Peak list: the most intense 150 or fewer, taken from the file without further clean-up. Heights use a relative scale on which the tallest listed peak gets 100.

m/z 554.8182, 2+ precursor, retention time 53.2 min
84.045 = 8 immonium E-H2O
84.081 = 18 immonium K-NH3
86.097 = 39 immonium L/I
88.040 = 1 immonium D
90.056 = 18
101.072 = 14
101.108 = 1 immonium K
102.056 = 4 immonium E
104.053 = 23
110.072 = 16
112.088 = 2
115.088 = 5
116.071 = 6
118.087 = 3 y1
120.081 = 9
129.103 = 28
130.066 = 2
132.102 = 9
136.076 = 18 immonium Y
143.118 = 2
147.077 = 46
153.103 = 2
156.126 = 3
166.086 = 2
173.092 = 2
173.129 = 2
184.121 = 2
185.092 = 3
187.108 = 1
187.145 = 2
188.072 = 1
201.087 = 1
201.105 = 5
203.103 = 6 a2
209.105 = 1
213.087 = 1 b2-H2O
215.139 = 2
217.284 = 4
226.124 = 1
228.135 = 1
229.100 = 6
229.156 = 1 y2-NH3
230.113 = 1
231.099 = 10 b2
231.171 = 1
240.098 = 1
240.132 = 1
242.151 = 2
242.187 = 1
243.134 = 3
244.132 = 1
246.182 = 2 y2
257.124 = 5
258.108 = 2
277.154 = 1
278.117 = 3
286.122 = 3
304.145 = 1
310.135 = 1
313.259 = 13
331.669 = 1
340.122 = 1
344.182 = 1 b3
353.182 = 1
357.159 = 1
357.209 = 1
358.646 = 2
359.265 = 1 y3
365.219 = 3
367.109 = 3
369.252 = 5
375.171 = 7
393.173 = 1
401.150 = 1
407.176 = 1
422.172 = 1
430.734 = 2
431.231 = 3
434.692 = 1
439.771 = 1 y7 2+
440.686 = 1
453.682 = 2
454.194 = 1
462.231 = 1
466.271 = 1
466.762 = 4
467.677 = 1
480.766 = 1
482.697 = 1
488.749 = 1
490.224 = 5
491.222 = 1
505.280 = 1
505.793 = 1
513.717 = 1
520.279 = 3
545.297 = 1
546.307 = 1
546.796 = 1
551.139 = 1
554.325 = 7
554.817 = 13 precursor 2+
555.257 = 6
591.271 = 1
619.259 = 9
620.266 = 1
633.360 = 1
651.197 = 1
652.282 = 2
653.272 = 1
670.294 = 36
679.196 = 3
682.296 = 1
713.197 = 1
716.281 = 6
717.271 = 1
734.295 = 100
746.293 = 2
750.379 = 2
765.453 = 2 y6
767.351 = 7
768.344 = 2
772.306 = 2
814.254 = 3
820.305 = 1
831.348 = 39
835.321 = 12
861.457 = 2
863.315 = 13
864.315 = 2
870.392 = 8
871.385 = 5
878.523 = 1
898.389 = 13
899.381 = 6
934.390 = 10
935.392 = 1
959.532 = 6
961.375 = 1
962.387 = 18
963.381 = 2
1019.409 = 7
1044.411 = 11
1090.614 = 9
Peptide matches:
#1 TEIYKDIKV (good, 90%)
PTMs: none | Elemental formula: C51H85N11O16 | Calculated mass: 1107.6176 Da | Source protein: Receptor-type tyrosine-protein phosphatase mu (PTPRM, P28827) | Protein positions: 1016-1024
Apparently also in the isolation window: RM[Oxidation]WEDPMGA [z=2] - 90.056 = y1, 147.077 = y2, 278.117 = y3, 304.145 = b2, 375.171 = y4, 490.224 = b3, 734.295 = b5, 831.348 = b6, 962.387 = b7, 1019.409 = b8

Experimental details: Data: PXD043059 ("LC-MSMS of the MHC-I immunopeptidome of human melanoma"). The sample analysed here came from Homo sapiens. Sample details: extract: MHC class I immunoprecipitated peptides. Note that the peptides were measured with no protease digestion. Note that the instrument was orbitrap.